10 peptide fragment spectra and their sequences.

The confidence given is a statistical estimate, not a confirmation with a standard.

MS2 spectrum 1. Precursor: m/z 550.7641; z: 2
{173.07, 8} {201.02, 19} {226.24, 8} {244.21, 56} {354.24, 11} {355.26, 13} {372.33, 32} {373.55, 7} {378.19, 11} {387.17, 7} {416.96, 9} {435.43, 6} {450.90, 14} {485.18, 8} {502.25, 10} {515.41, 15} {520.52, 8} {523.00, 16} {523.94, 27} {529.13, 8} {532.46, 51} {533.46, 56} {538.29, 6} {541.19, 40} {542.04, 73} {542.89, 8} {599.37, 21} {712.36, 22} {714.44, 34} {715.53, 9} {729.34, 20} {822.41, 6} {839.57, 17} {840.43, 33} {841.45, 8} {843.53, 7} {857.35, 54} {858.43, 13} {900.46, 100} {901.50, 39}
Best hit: AEGEDNIQPK
Assignment confidence: 99%
Formula: C45H73N13O19
Theoretical neutral mass: 1099.5146 Da
Cleavages seen: 7 of 9
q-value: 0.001
Ions assigned: 900.46 = y8; 542.04 = precursor-H2O²⁺; 244.21 = y2; 857.35 = b8; 901.50 = y8 isotope; 714.44 = y6; 372.33 = y3; 712.36 = b7-NH3; 599.37 = y5; 729.34 = b7; 201.02 = b2; 515.41 = y9²⁺; 450.90 = y8²⁺; 355.26 = y3-NH3; 858.43 = b8 isotope; 354.24 = y3-H2O; 502.25 = b5; 715.53 = y6 isotope; 173.07 = a2; 226.24 = y2-H2O; 387.17 = b4; 843.53 = y7

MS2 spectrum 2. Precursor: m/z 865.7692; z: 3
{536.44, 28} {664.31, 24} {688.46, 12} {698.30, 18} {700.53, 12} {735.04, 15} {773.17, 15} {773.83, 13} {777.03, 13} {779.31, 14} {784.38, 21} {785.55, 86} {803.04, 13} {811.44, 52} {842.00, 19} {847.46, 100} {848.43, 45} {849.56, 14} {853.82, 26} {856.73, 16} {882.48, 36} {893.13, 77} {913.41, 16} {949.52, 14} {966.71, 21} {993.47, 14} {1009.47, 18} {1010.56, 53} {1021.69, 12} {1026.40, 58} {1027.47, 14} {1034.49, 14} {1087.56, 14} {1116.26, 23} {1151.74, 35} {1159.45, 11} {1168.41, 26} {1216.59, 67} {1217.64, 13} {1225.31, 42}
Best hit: MEPILNSQLPEFSVQAFQNGAFK
Assignment confidence: 90%
Formula: C118H179N29O35S
Theoretical neutral mass: 2594.2839 Da
Cleavages seen: 14 of 22
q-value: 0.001
Ions assigned: 785.55 = y14²⁺ or b7; 893.13 = b16²⁺; 1026.40 = b9; 1010.56 = y9; 811.44 = y7; 1225.31 = b22²⁺; 882.48 = y8; 1151.74 = b21²⁺; 536.44 = y5; 1168.41 = y21²⁺; 664.31 = y6; 1116.26 = b20²⁺; 784.38 = b14-H2O²⁺; 966.71 = b17²⁺; 842.00 = y15²⁺; 1009.47 = b9-NH3; 698.30 = b6; 913.41 = b8; 735.04 = b13-H2O²⁺; 1027.47 = b9 isotope; 1087.56 = b19²⁺; 993.47 = y9-NH3; 949.52 = y17²⁺; 1021.69 = b18-H2O²⁺; 700.53 = b12²⁺

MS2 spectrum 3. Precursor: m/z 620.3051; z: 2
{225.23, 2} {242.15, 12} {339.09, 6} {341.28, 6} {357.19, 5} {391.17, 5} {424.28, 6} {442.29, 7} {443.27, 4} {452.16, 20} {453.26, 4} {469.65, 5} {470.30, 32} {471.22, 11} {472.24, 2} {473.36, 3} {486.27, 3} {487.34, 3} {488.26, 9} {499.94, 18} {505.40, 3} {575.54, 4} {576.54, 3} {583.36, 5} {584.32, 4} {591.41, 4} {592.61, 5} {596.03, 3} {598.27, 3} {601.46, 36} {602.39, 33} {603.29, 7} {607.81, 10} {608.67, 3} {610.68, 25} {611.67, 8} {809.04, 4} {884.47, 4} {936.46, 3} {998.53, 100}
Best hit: IQPFYATDER
Assignment confidence: 95%
Formula: C56H82N14O18
Theoretical neutral mass: 1238.5932 Da
Cleavages seen: 5 of 9
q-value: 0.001
Ions assigned: 998.53 = y8; 499.94 = y8²⁺; 242.15 = b2; 339.09 = b3; 591.41 = y5; 884.47 = y7-NH3; 486.27 = b4; 936.46 = b8; 225.23 = b2-NH3

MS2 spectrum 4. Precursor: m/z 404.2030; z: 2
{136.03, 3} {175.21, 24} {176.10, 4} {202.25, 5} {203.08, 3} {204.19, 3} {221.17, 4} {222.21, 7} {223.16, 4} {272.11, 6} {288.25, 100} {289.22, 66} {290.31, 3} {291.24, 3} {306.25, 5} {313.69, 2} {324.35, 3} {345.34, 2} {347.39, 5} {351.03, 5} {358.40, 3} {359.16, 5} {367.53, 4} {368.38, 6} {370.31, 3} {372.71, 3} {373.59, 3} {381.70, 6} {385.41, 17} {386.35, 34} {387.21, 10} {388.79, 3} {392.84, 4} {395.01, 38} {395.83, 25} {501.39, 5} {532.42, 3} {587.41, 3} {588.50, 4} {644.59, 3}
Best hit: YGSDPLR
Assignment confidence: 95%
Formula: C35H54N10O12
Theoretical neutral mass: 806.3923 Da
Cleavages seen: 4 of 6
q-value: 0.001
Ions assigned: 288.25 = y2; 395.01 = precursor-H2O²⁺; 175.21 = y1; 385.41 = y3; 368.38 = y3-NH3; 221.17 = b2; 587.41 = y5

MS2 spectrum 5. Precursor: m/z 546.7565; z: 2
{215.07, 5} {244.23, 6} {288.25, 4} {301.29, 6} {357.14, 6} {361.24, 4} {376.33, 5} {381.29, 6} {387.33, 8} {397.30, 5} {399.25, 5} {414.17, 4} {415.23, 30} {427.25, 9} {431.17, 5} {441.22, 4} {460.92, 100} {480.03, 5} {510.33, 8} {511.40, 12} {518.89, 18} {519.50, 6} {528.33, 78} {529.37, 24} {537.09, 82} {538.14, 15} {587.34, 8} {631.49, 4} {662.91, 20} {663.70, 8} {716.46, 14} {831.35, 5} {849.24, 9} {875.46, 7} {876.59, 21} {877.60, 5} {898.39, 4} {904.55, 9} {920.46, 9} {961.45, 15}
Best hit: MGGMETELPK
Assignment confidence: 90%
Formula: C45H77N11O16S2
Theoretical neutral mass: 1091.4991 Da
Cleavages seen: 6 of 9
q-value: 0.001
Ions assigned: 415.23 = y7-H2O²⁺; 961.45 = y9; 716.46 = y6; 904.55 = y8; 849.24 = b8; 587.34 = y5; 244.23 = y2; 357.14 = y3; 831.35 = b8-H2O

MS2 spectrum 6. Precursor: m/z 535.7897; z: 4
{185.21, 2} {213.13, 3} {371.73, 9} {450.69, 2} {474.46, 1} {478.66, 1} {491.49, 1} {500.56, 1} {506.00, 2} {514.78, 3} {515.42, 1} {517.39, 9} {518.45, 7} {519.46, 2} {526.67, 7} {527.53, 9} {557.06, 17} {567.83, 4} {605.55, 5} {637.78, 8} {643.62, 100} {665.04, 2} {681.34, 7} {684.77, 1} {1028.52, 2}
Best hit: VINLDKESEPDIWNAIKR
Assignment confidence: 90%
Formula: C95H154N26O30
Theoretical neutral mass: 2139.1324 Da
Cleavages seen: 6 of 17
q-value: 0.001
Ions assigned: 643.62 = y16³⁺; 557.06 = y9²⁺; 371.73 = y9³⁺; 637.78 = y16-H2O³⁺ or y16-NH3³⁺; 681.34 = y17³⁺; 605.55 = y15³⁺; 567.83 = y14³⁺; 514.78 = b9²⁺; 213.13 = b2; 665.04 = y11²⁺; 1028.52 = b9; 506.00 = b9-H2O²⁺

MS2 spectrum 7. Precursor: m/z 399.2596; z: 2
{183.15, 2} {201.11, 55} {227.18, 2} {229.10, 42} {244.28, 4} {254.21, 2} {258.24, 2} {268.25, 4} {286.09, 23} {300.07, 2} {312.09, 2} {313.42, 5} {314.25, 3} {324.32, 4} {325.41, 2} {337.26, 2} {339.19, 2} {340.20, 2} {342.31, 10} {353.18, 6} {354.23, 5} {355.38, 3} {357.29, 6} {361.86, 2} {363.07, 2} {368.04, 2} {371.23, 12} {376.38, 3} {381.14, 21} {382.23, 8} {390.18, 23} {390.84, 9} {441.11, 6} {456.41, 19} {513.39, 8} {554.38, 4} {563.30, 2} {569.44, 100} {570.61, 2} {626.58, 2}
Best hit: DIIVIPK
Assignment confidence: 95%
Formula: C38H68N8O10
Theoretical neutral mass: 796.5058 Da
Cleavages seen: 4 of 6
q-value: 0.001
Ions assigned: 569.44 = y5; 201.11 = a2; 229.10 = b2; 390.18 = precursor-H2O²⁺; 456.41 = y4; 342.31 = b3; 357.29 = y3; 554.38 = b5; 244.28 = y2; 324.32 = b3-H2O; 227.18 = y2-NH3; 339.19 = y3-H2O; 570.61 = y5 isotope

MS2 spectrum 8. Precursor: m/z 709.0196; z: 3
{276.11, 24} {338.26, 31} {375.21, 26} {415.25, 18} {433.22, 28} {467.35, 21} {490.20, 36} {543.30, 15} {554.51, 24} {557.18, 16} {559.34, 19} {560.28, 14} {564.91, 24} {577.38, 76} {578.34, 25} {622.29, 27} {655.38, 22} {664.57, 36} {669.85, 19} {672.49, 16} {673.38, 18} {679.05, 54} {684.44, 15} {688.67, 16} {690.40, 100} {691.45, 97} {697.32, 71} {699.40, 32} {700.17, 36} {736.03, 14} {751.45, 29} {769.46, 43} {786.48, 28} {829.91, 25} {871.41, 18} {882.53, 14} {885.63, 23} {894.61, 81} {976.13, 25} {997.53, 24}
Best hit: DAAGKDVTLTGVDINTSEYR
Assignment confidence: 99%
Formula: C89H145N25O35
Theoretical neutral mass: 2124.0335 Da
Cleavages seen: 11 of 19
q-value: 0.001
Ions assigned: 894.61 = b18²⁺; 577.38 = y10²⁺; 679.05 = b14²⁺; 769.46 = y6; 338.26 = y2; 751.45 = y6-H2O; 786.48 = b16²⁺; 622.29 = b13²⁺; 976.13 = b19²⁺; 829.91 = b17²⁺; 997.53 = y8; 564.91 = b12²⁺; 554.51 = y4; 885.63 = b18-H2O²⁺; 655.38 = y5; 467.35 = y3; 871.41 = b9; 684.44 = y12²⁺; 736.03 = b15²⁺; 882.53 = y7

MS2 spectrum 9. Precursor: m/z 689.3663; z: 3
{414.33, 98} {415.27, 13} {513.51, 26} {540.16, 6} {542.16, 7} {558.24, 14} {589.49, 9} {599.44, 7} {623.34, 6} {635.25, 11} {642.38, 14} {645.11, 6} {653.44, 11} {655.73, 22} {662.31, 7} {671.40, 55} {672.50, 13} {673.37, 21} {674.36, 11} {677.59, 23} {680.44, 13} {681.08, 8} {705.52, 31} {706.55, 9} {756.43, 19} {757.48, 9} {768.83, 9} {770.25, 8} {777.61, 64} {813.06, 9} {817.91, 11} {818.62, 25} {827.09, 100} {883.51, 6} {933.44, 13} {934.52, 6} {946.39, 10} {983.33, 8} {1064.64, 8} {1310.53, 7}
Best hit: QAISIEQLQEGINEVPAAR
Assignment confidence: 90%
Formula: C88H148N26O31
Theoretical neutral mass: 2065.0804 Da
Cleavages seen: 6 of 18
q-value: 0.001
Ions assigned: 827.09 = b15²⁺; 414.33 = y4; 777.61 = y14²⁺ or b14²⁺; 513.51 = y5; 655.73 = b12²⁺; 756.43 = y7; 642.38 = y6 or b6; 415.27 = y4 isotope; 817.91 = b15-H2O²⁺; 946.39 = b18²⁺; 757.48 = y7 isotope; 599.44 = b11²⁺; 883.51 = b8

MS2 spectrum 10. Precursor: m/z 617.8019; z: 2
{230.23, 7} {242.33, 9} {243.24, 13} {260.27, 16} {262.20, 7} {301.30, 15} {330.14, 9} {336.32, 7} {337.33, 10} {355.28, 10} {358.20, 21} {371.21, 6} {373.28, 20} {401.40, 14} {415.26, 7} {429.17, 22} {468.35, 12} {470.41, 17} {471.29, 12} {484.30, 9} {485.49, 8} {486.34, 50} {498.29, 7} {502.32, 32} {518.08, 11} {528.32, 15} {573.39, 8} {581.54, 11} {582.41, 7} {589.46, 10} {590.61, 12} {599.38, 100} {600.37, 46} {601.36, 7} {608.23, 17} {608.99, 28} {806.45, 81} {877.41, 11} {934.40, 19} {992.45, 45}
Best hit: LEDAPASSYPGK
Assignment confidence: 90%
Formula: C54H83N13O20
Theoretical neutral mass: 1233.5877 Da
Cleavages seen: 5 of 11
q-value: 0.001
Ions assigned: 806.45 = y8; 992.45 = y10; 608.99 = precursor-H2O²⁺; 429.17 = b4; 358.20 = b3; 934.40 = b9; 301.30 = y3; 243.24 = b2; 877.41 = y9; 355.28 = y7²⁺; 330.14 = a3; 498.29 = a5

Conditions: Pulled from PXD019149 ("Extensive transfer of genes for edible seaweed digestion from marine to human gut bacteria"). Source species: Bacteroides thetaiotaomicron. Bacteroides thetaiotaomicron strain 3731 was grown on seaweed-derived carrageenan or galactose as the sole carbon source, in triplicate. Soluble, secreted and membrane proteomes were enriched and analysed by LC-MS/MS to find proteins used in seaweed polysaccharide degradation. The peptides result from digestion with trypsin. Source instrument: LTQ Orbitrap Classic. Fragment m/z values are accurate only to about 0.5.